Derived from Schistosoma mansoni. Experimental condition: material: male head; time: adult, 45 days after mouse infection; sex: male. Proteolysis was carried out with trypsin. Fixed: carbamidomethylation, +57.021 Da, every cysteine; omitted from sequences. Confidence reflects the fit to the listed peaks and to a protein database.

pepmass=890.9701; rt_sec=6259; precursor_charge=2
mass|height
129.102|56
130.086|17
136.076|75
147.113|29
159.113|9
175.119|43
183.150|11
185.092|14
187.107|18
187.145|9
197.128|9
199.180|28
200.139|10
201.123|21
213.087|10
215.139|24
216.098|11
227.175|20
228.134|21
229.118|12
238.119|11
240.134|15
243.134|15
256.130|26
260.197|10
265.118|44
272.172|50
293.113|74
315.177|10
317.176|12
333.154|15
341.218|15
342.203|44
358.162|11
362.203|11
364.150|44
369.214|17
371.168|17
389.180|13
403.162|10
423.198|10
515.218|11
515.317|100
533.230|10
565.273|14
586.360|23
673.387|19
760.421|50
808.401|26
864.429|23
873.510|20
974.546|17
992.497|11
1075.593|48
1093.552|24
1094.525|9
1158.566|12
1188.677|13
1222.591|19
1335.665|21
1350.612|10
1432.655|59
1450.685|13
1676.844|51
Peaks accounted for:
ion	m/z
y1 +K	147.113
y2 +I	260.197
y5 +PSA	515.317
y6 +A	586.360
y7 +S	673.387
y8 +S	760.421
y9 +L	873.510
y10 +T	974.546
y11 +T	1075.593
y12 +L	1188.677
b2 +YE	293.113
b3 +A	364.150
b15	1450.685
y1-H2O	129.102
y1-NH3	130.086
a2	265.118
internal-SAP-H2O	238.119
internal-SAP	256.130
internal-PSAI	369.214
Imm-Y	136.076
Best candidate: YEAAGTLTTLSSAPSAIK
Match probability: 0.99
Explained intensity: 46%
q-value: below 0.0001
Measured neutral mass: 1779.926 Da
Order not shown by the fragments: Y1-E2, A4-T6, P14-S15